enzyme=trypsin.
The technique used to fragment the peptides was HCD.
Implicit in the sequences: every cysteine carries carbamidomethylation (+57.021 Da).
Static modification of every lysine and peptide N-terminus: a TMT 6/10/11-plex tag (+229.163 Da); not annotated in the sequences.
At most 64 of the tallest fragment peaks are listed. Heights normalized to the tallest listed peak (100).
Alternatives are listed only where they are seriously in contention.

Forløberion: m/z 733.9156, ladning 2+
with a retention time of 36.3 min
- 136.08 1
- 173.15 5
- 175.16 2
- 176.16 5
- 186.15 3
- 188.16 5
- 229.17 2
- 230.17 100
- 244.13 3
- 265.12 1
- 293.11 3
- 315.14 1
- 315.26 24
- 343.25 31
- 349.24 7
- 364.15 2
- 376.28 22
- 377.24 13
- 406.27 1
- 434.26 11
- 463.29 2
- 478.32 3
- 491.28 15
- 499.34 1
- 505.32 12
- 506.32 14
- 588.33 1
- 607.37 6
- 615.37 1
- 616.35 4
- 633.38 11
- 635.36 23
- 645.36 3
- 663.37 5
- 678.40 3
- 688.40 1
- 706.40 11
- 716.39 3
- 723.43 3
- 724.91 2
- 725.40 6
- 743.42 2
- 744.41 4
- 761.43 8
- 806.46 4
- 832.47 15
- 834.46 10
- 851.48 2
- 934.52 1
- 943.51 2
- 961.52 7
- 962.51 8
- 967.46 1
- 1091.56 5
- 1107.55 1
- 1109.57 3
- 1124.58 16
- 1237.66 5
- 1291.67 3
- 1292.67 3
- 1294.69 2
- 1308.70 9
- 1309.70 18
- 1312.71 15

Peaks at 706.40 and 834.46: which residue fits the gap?
The interval measures 128.06 and matches glutamine (Q), residue mass 128.06.

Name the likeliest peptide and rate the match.
IYEAQQEK
Certainty: 99%

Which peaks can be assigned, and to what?
* 376.28 = y1
* 505.32 = y2
* 633.38 = y3
* 761.43 = y4
* 832.47 = y5
* 961.52 = y6
* 1124.58 = y7
* 343.25 = b1
* 506.32 = b2
* 635.36 = b3
* 706.40 = b4
* 834.46 = b5
* 962.51 = b6
* 1091.56 = b7
* 615.37 = y3-H2O
* 616.35 = y3-NH3
* 743.42 = y4-H2O
* 744.41 = y4-NH3
* 943.51 = y6-H2O
* 1107.55 = y7-NH3
* 315.26 = a1
* 478.32 = a2
* 607.37 = a3
* 806.46 = a5
* 934.52 = a6
* 724.91 = parent-H2O^2+
* 725.40 = parent-NH3^2+
* 265.12 = int YE-CO
* 293.11 = int YE
* 364.15 = int YEA
* 136.08 = immonium Y
* 230.17 = whole tag

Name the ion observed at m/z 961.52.
Ion: y6. m/z: 961.52. Corresponds to the last 6 residues (EAQQEK), charge 1+.

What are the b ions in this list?
b1, b2, b3, b4, b5, b6 and b7.

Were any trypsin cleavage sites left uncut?
None present.